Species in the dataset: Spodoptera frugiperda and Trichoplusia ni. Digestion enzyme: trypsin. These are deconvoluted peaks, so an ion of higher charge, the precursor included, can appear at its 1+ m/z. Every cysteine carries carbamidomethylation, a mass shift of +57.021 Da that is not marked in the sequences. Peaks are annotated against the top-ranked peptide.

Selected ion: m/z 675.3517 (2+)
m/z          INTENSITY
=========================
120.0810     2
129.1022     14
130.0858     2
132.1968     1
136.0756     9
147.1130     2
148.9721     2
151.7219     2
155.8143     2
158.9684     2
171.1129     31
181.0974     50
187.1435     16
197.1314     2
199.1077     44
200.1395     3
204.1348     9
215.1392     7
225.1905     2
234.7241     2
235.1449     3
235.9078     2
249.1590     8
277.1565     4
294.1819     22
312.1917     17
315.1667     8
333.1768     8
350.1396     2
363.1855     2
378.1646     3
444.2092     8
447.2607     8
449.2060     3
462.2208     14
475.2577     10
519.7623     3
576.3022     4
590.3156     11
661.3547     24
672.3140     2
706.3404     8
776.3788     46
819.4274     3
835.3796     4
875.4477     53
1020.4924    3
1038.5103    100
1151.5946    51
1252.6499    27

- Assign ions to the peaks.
  129.1022 (y1-18), 130.0858 (y1-17), 136.0756 (immonium Y), 147.1130 (y1), 171.1129 (a2), 181.0974 (b2-18), 187.1435 (int TI-28), 199.1077 (b2), 200.1395 (int AK), 204.1348 (y2), 215.1392 (int TI), 249.1590 (int IY-28), 277.1565 (int IY), 294.1819 (b3-18), 312.1917 (b3), 315.1667 (y3-18), 333.1768 (y3), 378.1646 (int YVD), 444.2092 (y4-18), 447.2607 (a4), 449.2060 (int YVDA), 462.2208 (y4), 475.2577 (b4), 519.7623 (y9^2+), 576.3022 (y10^2+), 590.3156 (y5), 661.3547 (y6), 776.3788 (y7), 875.4477 (y8), 1020.4924 (y9-18), 1038.5103 (y9), 1151.5946 (y10), 1252.6499 (y11)

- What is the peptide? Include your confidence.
  - PTIYVDAKEEGK: firm, 99%

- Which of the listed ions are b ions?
  b2, b3 and b4.

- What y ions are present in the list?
  y1, y2, y3, y4, y5, y6, y7, y8, y9, y10 and y11.

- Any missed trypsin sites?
  Missed cleavages: 1; C-terminal to K8.

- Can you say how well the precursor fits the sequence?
  Error in ppm: +1.0 (calculated m/z 675.3510).